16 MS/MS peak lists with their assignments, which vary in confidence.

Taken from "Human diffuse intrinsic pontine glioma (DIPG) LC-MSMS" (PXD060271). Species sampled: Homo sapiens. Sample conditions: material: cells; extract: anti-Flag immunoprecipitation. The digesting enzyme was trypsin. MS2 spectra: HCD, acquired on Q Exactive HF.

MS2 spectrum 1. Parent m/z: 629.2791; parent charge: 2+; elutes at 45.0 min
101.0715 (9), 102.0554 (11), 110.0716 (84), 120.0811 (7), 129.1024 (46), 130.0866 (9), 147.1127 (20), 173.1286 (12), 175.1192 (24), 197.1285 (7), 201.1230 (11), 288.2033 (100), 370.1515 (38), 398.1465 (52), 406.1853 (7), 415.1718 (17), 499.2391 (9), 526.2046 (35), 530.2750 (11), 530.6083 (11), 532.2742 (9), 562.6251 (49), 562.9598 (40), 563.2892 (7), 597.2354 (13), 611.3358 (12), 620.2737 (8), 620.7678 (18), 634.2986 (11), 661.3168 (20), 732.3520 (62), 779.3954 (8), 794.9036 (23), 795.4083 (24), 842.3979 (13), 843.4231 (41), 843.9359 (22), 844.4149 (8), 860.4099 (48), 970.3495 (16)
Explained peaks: 101.0715: immonium Q, 102.0554: immonium E, 110.0716: immonium H, 175.1192: y(1), 288.2033: y(2), 370.1515: a(3), 398.1465: b(3), 499.2391: y(8)^2+, 526.2046: b(4), 532.2742: y(4), 620.2737: parent-H2O^2+, 620.7678: parent-NH3^2+, 661.3168: y(5), 732.3520: y(6), 842.3979: y(7)-H2O, 860.4099: y(7), 970.3495: b(8)
Ranked matches: {"YD(-h2o)HQAEEDLR": "strong"}
Mass error: +1.2 ppm
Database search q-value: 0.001

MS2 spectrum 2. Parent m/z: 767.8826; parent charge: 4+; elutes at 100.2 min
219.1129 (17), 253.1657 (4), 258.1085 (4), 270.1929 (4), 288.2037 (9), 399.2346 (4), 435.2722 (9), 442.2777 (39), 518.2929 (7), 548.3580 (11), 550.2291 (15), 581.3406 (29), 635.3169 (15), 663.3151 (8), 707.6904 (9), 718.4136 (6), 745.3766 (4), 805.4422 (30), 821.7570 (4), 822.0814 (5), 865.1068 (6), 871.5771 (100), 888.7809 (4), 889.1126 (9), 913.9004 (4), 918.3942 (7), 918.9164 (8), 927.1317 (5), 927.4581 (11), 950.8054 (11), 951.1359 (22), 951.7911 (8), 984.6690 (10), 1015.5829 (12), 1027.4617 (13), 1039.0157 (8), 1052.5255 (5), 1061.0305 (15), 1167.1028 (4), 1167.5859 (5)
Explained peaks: 219.1129: b(2), 258.1085: int ADA, 270.1929: y(2)-H2O, 288.2037: y(2), 399.2346: y(3)-H2O, 518.2929: y(4), 718.4136: y(6), 805.4422: y(7), 1015.5829: y(9), 1052.5255: y(20)-NH3^2+, 1061.0305: y(20)^2+, 1167.1028: y(22)^2+
Ranked matches: {"AFADAMEVIPSTLAENAGLNPISTVTELR and a potassium ion in place of a proton (+37.956 Da), position not fixed by the fragments": "weak"}

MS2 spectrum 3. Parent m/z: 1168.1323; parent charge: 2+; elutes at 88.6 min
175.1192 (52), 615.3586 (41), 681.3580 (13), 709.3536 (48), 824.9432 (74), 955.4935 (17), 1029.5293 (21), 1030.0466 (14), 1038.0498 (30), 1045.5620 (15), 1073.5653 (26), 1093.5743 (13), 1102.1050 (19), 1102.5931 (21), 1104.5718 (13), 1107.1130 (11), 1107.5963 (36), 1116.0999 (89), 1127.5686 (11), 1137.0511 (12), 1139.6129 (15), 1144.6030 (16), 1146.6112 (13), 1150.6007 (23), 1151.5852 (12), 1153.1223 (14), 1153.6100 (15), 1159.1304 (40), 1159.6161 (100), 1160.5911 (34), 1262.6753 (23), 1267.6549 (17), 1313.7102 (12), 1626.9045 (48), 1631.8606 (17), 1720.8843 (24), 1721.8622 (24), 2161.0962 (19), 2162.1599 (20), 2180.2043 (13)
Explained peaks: 175.1192: y(1), 615.3586: y(5), 681.3580: a(6), 709.3536: b(6), 955.4935: y(8), 1029.5293: y(19)-NH3^2+, 1038.0498: y(19)^2+, 1073.5653: b(10), 1159.1304: parent-H2O^2+, 1159.6161: parent-NH3^2+, 1262.6753: y(11), 1267.6549: b(12), 1626.9045: y(15), 1720.8843: b(16), 2161.0962: b(20)
Ranked matches: {"FIPLSEPAPVPPIPNEQQLAR plus a sodium ion in place of a proton (+21.982 Da), site not determined": "weak"}

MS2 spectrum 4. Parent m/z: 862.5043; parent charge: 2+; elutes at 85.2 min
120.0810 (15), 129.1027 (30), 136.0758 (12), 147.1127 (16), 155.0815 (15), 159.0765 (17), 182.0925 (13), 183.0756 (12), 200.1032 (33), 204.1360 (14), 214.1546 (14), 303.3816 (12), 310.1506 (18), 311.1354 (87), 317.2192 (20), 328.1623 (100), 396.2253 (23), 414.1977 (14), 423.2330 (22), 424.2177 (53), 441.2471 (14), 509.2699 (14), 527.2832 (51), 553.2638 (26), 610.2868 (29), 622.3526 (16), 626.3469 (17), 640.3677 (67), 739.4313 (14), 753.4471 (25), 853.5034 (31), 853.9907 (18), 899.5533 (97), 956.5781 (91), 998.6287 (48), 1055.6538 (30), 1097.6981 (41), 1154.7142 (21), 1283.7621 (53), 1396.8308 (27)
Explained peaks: 129.1027: y(1)-H2O, 147.1127: y(1), 159.0765: int SA, 182.0925: b(2)-H2O, 183.0756: b(2)-NH3, 200.1032: b(2), 310.1506: b(3)-H2O, 311.1354: b(3)-NH3, 328.1623: b(3), 414.1977: int PSASA, 423.2330: b(4)-H2O, 424.2177: b(4)-NH3, 441.2471: b(4), 527.2832: int QIE(cam)V, 610.2868: b(5)-NH3, 853.5034: parent-H2O^2+, 853.9907: parent-NH3^2+, 899.5533: y(9), 998.6287: y(10), 1097.6981: y(11), 1283.7621: y(12), 1396.8308: y(13)
Ranked matches: {"QAQIE(cam)VVPSASALIIK": "very weak"}

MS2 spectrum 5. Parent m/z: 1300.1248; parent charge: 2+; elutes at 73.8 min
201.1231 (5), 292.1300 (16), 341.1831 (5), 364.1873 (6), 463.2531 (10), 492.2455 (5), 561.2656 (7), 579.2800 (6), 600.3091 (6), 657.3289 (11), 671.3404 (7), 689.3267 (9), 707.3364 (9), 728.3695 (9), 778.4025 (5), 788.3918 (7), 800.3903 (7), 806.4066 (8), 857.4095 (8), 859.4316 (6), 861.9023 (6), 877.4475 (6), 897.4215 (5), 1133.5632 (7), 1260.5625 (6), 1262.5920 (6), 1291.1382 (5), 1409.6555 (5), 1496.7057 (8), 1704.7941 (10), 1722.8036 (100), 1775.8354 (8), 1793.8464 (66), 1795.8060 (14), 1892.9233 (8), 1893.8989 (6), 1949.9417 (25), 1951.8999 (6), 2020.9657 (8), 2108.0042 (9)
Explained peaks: 201.1231: b(2), 292.1300: int YQ, 364.1873: b(3), 463.2531: y(5), 492.2455: b(4), 561.2656: b(5)-H2O, 579.2800: b(5), 657.3289: y(6), 689.3267: b(7)-H2O, 707.3364: b(7), 728.3695: y(7), 788.3918: b(8)-H2O, 806.4066: b(8), 857.4095: y(8), 859.4316: b(9)-H2O, 861.9023: y(15)^2+, 877.4475: b(9), 897.4215: y(16)^2+, 1133.5632: y(10), 1262.5920: y(11), 1409.6555: y(12), 1496.7057: y(13), 1704.7941: y(15)-H2O, 1722.8036: y(15), 1775.8354: y(16)-H2O, 1793.8464: y(16), 1892.9233: y(17), 1949.9417: y(18), 2020.9657: y(19), 2108.0042: y(20)
Ranked matches: {"SLYQSAGVAPESFEYIEAH(cam)GTGTK": "weak", "SLYQSAGVAPESFEYIE(cam)AHGTGTK": "very weak"}

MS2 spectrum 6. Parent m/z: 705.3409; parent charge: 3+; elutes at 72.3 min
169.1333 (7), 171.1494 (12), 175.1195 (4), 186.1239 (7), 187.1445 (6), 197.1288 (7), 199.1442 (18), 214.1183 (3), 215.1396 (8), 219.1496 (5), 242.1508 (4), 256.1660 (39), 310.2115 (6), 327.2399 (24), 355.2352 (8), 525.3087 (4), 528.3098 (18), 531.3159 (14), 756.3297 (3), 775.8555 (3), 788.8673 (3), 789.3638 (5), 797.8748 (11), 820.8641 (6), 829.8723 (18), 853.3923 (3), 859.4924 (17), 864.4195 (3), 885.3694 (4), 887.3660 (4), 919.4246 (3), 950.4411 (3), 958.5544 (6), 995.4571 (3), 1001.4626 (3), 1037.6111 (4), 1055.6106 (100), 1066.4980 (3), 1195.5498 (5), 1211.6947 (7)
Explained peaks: 187.1445: a(2), 197.1288: b(2)-H2O, 215.1396: b(2), 310.2115: b(3)-H2O, 797.8748: y(15)-CH4SO^2+, 820.8641: y(15)-H2O^2+, 829.8723: y(15)^2+, 919.4246: b(8), 950.4411: y(17)^2+
Ranked matches: {"LTLQPVDNSTISLQM(ox)GTNK and a calcium ion in place of two protons (+37.947 Da), position not fixed by the fragments": "weak"}

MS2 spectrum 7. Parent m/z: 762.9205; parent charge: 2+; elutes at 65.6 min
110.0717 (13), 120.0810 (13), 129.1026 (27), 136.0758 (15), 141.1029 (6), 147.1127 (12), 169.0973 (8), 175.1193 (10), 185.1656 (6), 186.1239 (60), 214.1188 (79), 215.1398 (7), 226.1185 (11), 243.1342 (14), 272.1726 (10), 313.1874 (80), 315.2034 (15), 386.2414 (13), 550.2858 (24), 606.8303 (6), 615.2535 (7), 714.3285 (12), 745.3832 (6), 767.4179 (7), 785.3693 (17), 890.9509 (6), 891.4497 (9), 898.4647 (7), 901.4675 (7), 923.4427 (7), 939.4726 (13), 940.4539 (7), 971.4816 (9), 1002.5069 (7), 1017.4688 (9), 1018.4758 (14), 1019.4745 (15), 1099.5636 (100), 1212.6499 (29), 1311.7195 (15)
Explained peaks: 129.1026: y(1)-H2O, 141.1029: int AP-CO, 147.1127: y(1), 169.0973: int AP, 186.1239: a(2), 214.1188: b(2), 313.1874: b(3), 315.2034: y(3), 386.2414: y(4), 550.2858: y(10)^2+, 606.8303: y(11)^2+, 714.3285: int PTE(cam)TEV, 901.4675: y(8), 1002.5069: y(9), 1099.5636: y(10), 1212.6499: y(11), 1311.7195: y(12)
Ranked matches: {"NVVLPTE(cam)TEVAPAK": "weak", "NVVLPTETE(cam)VAPAK": "very weak"}

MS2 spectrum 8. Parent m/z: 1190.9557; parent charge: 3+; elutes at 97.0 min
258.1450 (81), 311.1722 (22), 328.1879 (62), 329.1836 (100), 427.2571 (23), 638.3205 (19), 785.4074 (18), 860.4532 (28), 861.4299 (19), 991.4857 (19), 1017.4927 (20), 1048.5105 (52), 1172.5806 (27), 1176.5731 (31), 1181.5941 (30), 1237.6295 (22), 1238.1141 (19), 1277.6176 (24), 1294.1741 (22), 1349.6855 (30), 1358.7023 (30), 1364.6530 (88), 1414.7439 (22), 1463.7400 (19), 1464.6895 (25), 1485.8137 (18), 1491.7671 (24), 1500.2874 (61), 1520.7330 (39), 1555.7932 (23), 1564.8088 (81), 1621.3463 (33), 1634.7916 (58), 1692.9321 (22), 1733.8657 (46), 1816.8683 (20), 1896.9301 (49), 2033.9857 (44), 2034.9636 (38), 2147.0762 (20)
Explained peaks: 258.1450: b(3), 311.1722: b(4)-H2O, 328.1879: int LDV, 329.1836: b(4), 860.4532: y(7), 991.4857: y(8), 1017.4927: y(18)^2+, 1048.5105: y(9), 1172.5806: y(21)-NH3^2+, 1176.5731: y(10), 1237.6295: y(22)^2+, 1277.6176: y(11), 1294.1741: y(23)^2+, 1349.6855: y(24)-NH3^2+, 1364.6530: y(12), 1414.7439: y(25)^2+, 1463.7400: y(13), 1491.7671: y(27)-NH3^2+, 1500.2874: y(27)^2+, 1520.7330: y(14), 1555.7932: y(28)-H2O^2+, 1564.8088: y(28)^2+, 1621.3463: y(29)^2+, 1634.7916: y(15), 1733.8657: y(16), 1896.9301: y(17), 2033.9857: y(18), 2147.0762: y(19)
Ranked matches: {"SVAAIEGNLQLLDVIHYVNGVSTQGMTLEEVNR as its M+1 isotope": "very strong"}
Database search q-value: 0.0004

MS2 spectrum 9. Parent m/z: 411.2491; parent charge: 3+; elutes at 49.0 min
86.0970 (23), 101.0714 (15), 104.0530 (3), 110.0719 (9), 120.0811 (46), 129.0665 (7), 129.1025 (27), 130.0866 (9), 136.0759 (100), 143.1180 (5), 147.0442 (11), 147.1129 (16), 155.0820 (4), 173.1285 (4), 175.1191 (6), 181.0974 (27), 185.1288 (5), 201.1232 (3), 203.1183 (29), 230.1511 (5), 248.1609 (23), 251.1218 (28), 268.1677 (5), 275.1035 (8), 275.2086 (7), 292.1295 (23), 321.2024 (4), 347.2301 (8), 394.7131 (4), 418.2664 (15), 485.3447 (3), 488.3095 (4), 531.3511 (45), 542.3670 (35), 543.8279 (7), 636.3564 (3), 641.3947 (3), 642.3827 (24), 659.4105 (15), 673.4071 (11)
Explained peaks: 86.0970: immonium L/I, 101.0714: a(2), 110.0719: immonium H, 129.0665: b(2), 129.1025: y(1)-H2O, 130.0866: y(1)-NH3, 147.1129: y(1), 275.2086: y(2), 488.3095: y(8)^2+, 543.8279: y(9)-NH3^2+, 636.3564: y(5)
Ranked matches: {"GAQILLHSHKK": "moderate"}

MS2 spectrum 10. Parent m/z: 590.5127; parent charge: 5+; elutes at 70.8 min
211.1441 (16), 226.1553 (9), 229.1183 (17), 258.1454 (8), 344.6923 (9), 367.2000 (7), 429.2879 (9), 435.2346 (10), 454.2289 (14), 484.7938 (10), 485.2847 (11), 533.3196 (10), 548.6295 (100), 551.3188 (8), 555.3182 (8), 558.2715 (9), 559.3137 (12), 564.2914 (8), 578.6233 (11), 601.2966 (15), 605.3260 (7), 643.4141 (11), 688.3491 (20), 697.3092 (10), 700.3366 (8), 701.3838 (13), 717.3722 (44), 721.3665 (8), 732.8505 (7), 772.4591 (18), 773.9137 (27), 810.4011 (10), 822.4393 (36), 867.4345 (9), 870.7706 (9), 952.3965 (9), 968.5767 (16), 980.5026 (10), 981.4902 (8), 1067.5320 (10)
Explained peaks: 226.1553: b(2), 258.1454: y(2)-NH3, 344.6923: b(6)^2+, 551.3188: b(5), 578.6233: y(15)^3+, 701.3838: y(6), 721.3665: y(19)^3+, 810.4011: y(14)-NH3^2+, 867.4345: y(15)^2+, 870.7706: y(23)^3+, 981.4902: y(17)^2+
Ranked matches: {"KPLPDHVSIVEPKDEILPTTPISEQK + a calcium ion in place of two protons (+37.947 Da) (site open)": "weak"}

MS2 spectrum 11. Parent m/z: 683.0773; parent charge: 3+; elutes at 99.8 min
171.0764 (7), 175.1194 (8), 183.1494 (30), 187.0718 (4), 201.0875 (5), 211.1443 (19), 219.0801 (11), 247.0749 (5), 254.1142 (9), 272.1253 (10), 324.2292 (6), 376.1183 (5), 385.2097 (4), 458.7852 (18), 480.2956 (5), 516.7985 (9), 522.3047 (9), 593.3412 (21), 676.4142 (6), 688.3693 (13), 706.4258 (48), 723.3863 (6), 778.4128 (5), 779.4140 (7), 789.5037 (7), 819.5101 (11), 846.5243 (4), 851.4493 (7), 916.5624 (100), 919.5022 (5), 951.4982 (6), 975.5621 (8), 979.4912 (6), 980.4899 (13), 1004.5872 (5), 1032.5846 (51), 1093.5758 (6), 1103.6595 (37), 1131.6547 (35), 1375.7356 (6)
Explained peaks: 175.1194: y(1), 183.1494: int PI-CO, 187.0718: int GE, 211.1443: int PI, 324.2292: int PIL, 458.7852: y(8)^2+, 480.2956: b(4), 516.7985: b(10)^2+, 522.3047: y(4), 593.3412: y(5), 676.4142: b(6), 706.4258: y(6), 789.5037: b(7), 819.5101: y(7), 846.5243: b(8), 916.5624: y(8), 975.5621: b(9), 1004.5872: a(10), 1032.5846: b(10), 1103.6595: a(11), 1131.6547: b(11)
Ranked matches: {"ID(-h2o)LRPVLGEGVPILASFLR": "strong"}
Mass error: +5.4 ppm
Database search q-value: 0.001

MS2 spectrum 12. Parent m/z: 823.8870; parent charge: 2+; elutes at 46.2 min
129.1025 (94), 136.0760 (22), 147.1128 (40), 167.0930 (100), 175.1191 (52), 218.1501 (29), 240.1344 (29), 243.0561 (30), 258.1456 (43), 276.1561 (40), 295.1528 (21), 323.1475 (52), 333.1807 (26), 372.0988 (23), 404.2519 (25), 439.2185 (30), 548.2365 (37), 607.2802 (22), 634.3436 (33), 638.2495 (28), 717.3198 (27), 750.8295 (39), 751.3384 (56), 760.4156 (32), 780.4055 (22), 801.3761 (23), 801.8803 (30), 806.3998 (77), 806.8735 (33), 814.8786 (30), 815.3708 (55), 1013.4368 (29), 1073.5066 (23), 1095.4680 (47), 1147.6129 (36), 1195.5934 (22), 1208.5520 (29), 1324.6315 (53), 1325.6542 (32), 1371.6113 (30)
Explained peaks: 129.1025: y(1)-H2O, 147.1128: y(1), 167.0930: a(1), 258.1456: y(2)-H2O, 276.1561: y(2), 295.1528: a(2), 323.1475: b(2), 404.2519: y(3), 634.3436: y(5), 638.2495: b(5), 750.8295: b(12)^2+, 751.3384: b(6), 814.8786: parent-H2O^2+, 815.3708: parent-NH3^2+, 1013.4368: b(8), 1195.5934: y(10), 1324.6315: y(11), 1371.6113: b(11)
Ranked matches: {"H(cam)QEGEIFDTEKEK": "weak", "(cam)-HQEGEIFDTEKEK": "very weak"}

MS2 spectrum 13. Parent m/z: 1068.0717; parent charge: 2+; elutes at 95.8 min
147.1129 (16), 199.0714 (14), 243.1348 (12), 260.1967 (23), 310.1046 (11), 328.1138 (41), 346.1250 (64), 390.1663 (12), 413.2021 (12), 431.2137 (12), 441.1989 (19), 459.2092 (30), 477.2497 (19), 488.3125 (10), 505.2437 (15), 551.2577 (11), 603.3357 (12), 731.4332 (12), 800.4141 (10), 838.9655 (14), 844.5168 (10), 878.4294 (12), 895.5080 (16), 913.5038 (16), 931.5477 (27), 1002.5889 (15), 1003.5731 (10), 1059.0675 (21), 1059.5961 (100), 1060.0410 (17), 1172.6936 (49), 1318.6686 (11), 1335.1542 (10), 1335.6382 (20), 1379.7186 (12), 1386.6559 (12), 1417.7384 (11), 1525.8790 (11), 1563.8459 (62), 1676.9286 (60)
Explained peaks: 147.1129: y(1), 199.0714: b(2)-H2O, 243.1348: int EI, 260.1967: y(2), 328.1138: b(3)-H2O, 346.1250: b(3), 431.2137: a(4), 441.1989: b(4)-H2O, 459.2092: b(4), 488.3125: y(4), 505.2437: int ID(-h2o)FF, 603.3357: y(5), 731.4332: y(6), 838.9655: y(15)^2+, 844.5168: y(7), 895.5080: y(16)^2+, 931.5477: y(8), 1002.5889: y(9), 1059.0675: parent-H2O^2+, 1059.5961: y(10), 1172.6936: y(11), 1563.8459: y(14), 1676.9286: y(15)
Ranked matches: {"ESEIID(-h2o)FFLGASLKDEVLK": "strong"}
Mass error: +4.2 ppm
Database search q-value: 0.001

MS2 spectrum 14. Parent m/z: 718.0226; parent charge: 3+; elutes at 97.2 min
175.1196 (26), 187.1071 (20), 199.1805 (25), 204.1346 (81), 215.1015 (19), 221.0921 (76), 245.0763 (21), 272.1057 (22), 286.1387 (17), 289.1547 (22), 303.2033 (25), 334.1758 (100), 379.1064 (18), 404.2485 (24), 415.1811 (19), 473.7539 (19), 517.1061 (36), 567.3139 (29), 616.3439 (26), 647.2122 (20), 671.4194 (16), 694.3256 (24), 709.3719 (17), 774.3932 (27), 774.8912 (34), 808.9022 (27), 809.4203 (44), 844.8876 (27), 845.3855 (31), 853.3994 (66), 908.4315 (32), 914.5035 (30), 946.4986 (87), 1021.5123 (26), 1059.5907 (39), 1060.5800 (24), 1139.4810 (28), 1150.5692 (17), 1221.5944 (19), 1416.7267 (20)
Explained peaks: 187.1071: y(2)-NH3, 204.1346: y(2), 221.0921: b(2), 303.2033: y(3), 334.1758: b(3), 404.2485: y(4), 473.7539: y(8)^2+, 567.3139: y(5), 844.8876: y(14)-NH3^2+, 845.3855: y(14)-NH3^2+ 13C, 853.3994: y(14)^2+, 946.4986: y(8), 1059.5907: y(9)
Ranked matches: {"YGIIC(cam)M(ox)ED(-h2o)LIHEIYTVGK": "moderate", "YGIIC(cam)M(ox)E(-h2o)DLIHEIYTVGK": "very weak"}

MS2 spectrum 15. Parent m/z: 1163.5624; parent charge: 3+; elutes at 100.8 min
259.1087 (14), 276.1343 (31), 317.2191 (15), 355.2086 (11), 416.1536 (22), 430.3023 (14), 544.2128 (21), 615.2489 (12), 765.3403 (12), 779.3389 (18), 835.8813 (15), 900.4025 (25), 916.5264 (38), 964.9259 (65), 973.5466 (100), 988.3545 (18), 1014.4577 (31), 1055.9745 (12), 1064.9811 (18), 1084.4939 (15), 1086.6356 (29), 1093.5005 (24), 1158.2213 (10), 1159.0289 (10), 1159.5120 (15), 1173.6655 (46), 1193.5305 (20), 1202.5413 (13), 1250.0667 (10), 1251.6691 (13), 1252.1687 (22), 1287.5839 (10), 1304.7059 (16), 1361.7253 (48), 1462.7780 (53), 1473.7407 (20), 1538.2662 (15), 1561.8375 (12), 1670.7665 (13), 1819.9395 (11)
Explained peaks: 259.1087: b(2)-NH3, 276.1343: b(2), 355.2086: y(3)
Ranked matches: {"FQSSAVM(ox)ALQEACEAYLVGLFEDTNLCAIHAK": "weak"}

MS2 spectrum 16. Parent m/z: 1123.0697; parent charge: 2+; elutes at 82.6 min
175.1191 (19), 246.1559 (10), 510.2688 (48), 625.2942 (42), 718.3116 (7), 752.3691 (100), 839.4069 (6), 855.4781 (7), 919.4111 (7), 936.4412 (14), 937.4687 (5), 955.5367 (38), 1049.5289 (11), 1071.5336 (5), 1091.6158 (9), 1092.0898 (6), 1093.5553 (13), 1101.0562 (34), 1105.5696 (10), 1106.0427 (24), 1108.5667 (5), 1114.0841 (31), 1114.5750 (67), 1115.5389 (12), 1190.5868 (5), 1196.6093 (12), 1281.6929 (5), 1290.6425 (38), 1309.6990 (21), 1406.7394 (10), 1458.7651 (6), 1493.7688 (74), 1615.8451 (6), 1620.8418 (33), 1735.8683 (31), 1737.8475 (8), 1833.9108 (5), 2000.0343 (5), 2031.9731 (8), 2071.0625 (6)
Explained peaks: 175.1191: y(1), 510.2688: y(4), 625.2942: y(5), 752.3691: b(6), 839.4069: b(7), 1049.5289: b(9), 1196.6093: b(10), 1281.6929: a(11), 1309.6990: b(11), 1406.7394: b(12), 1493.7688: y(13), 1620.8418: b(14), 1735.8683: b(15), 1833.9108: y(16)
Ranked matches: {"(cam)-RPTPQDSPIFLPVDDTSFR": "moderate"}